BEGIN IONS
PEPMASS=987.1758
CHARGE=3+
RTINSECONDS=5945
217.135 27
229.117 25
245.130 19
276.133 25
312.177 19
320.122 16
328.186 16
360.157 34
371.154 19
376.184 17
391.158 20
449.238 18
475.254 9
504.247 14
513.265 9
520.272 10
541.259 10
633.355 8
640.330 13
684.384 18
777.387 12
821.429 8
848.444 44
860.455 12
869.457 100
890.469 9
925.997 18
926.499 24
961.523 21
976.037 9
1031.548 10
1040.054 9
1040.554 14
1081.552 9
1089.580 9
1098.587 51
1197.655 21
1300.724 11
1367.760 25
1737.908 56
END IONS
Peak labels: y2+ (312.177); y3+ (449.238); y4+ (520.272); y5+ (633.355); y7+ (848.444); y8+ (961.523); y9+ (1098.587); y10+ (1197.655); y12+ (1367.760); y12++ (684.384); y16+ (1737.908); y16++ (869.457); y17++ (925.997); y19++ (1040.054); y20++ (1089.580); b2+ (245.130); b3+ (360.157); y9-NH3+ (1081.552); y16-H2O++ (860.455); y19-NH3++ (1031.548); a2+ (217.135); VE internal (229.117); FGA internal (276.133); DFG internal (320.122); VEV internal (328.186); PGTD internal (371.154); FVE internal (376.184); DFGA internal (391.158); FVEV internal (475.254); PGTDGL internal (541.259); y17++ M+1 (926.499); y19++ M+1 (1040.554)
Matches: {"IMDFGAFVEVLPGTDGLVHISQLAHHR": "near certain, 99%"}
Modifications: none | From protein: Polyribonucleotide nucleotidyltransferase (pnp, A0A0K2GJQ2) | Position in protein: 630-656 | Taxon: Nitrospira moscoviensis | Order not shown by the fragments: I1-M2, F4-F7, E9-V10, P12-D15, G16-L17, S21-Q22, H26-R27

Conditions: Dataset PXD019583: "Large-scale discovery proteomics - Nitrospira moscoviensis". The sample comes from Nitrospira moscoviensis. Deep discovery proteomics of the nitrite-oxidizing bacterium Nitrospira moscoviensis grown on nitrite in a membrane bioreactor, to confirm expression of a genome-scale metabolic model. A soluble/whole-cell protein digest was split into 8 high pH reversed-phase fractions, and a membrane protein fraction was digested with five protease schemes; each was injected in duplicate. Recorded for this sample: run type: fraction series; strain: M-1; genome: NZ_CP011801.1; material: cells; medium: NOB mineral salts medium with nitrite; setting: membrane bioreactor, steady state; extract: soluble protein fraction, high pH reversed-phase fractionated; fraction: high pH fraction 8. Protease for the digest: trypsin. What were the spectra measured on? Q Exactive.